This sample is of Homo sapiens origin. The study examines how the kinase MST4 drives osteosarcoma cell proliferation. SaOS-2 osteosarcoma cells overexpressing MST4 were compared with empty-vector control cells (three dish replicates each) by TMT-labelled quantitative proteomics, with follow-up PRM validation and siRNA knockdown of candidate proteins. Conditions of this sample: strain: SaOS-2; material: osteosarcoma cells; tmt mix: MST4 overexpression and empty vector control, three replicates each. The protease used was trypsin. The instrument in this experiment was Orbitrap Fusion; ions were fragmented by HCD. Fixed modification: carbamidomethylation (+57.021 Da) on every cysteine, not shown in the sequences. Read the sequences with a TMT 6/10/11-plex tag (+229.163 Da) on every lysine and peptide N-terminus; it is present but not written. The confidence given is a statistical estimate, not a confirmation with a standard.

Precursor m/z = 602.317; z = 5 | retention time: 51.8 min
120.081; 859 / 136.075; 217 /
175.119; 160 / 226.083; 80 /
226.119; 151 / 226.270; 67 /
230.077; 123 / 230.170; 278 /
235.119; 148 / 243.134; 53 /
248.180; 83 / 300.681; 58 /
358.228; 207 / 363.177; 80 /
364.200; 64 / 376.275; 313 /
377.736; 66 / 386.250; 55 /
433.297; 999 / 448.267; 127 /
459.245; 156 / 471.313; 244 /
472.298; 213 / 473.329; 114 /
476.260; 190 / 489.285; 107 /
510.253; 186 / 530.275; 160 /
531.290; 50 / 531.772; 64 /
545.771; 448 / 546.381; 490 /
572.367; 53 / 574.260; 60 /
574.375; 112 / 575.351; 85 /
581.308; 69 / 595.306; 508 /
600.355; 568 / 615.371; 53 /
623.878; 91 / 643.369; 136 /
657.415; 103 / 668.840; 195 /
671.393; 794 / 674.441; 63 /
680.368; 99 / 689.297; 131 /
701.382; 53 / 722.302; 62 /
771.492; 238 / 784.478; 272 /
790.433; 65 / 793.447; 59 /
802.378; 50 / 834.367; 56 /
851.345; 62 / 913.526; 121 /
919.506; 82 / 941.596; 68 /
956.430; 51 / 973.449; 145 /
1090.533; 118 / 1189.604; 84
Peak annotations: 120.081: imm. F | 226.119: PQ internal | 230.077: ND internal | 230.170: whole tag | 235.119: PH internal | 243.134: LE internal | 358.228: b1 | 363.177: PHAG internal | 376.275: y1 | 377.736: y5-NH3 2+ | 386.250: y5 2+ | 433.297: y2 | 471.313: b2 | 476.260: PHAGL internal | 546.381: y3 | 575.351: y9 2+ | 600.355: b3 | 623.878: y10 2+ | 657.415: y4-NH3 | 671.393: b4 | 674.441: y4 | 771.492: y5 | 784.478: b5 | 913.526: b6 | 941.596: y7
Best candidate: QLEALENDNFQDDPHAGLPQLGK 0.99
Modified residues: only the fixed ones | Elemental formula: C126[13C]8H209N33[15N]2O43 | Matched intensity: 59% | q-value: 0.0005 | Order not fixed by the main ion series: N7-D13, H15-A16, G17-L18